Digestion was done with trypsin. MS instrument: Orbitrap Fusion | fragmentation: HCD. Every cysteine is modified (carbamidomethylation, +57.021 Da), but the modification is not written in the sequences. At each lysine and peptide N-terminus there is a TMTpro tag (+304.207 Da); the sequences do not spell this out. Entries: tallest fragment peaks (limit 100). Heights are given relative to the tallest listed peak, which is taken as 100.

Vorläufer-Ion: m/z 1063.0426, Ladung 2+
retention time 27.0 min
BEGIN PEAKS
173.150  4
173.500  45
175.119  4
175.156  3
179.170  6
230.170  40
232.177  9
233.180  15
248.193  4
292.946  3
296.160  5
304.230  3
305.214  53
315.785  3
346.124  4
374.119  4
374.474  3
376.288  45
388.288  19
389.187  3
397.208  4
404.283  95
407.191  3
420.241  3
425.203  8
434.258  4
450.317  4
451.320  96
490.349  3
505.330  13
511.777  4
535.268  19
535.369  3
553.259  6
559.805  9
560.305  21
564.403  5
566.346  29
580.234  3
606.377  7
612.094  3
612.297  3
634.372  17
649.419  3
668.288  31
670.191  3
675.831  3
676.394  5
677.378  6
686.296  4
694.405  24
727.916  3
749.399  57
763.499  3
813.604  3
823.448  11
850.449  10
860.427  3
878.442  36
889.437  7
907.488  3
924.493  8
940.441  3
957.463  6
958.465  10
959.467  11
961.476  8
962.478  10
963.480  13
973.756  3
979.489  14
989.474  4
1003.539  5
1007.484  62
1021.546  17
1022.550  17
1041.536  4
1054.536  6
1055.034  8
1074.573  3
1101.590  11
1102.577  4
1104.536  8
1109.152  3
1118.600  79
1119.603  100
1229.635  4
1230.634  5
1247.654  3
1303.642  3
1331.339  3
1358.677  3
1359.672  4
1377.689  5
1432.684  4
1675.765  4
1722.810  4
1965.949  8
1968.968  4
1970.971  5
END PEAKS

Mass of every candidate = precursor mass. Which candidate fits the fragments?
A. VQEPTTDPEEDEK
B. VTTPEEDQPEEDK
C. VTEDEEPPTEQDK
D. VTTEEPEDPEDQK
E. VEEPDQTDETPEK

It is C, VTEDEEPPTEQDK. Matched b and y ions per candidate: 2 for A, 5 for B, 16 for C, 6 for D and 5 for E.

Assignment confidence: 99%
Peak identities: [(296.160, "internal PPT"), (305.214, "tag ion"), (346.124, "internal TED"), (374.119, "internal EDE"), (376.288, "a1"), (404.283, "b1"), (425.203, "internal EPPT"), (451.320, "y1"), (505.330, "b2"), (553.259, "internal PPTEQ"), (559.805, "y7^2+"), (566.346, "y2"), (606.377, "a3"), (634.372, "b3"), (668.288, "internal PPTEQD"), (676.394, "y3-H2O"), (677.378, "y3-NH3"), (694.405, "y3"), (749.399, "b4"), (823.448, "y4"), (850.449, "a5"), (860.427, "b5-H2O"), (878.442, "b5"), (924.493, "y5"), (979.489, "a6"), (989.474, "b6-H2O"), (1003.539, "y6-H2O"), (1007.484, "b6"), (1021.546, "y6"), (1022.550, "y6 M+1"), (1054.536, "precursor-NH3^2+"), (1055.034, "precursor-NH3^2+ M+1"), (1104.536, "b7"), (1118.600, "y7"), (1119.603, "y7 M+1"), (1229.635, "y8-H2O"), (1230.634, "y8-H2O M+1"), (1247.654, "y8"), (1358.677, "y9-H2O"), (1359.672, "y9-H2O M+1")]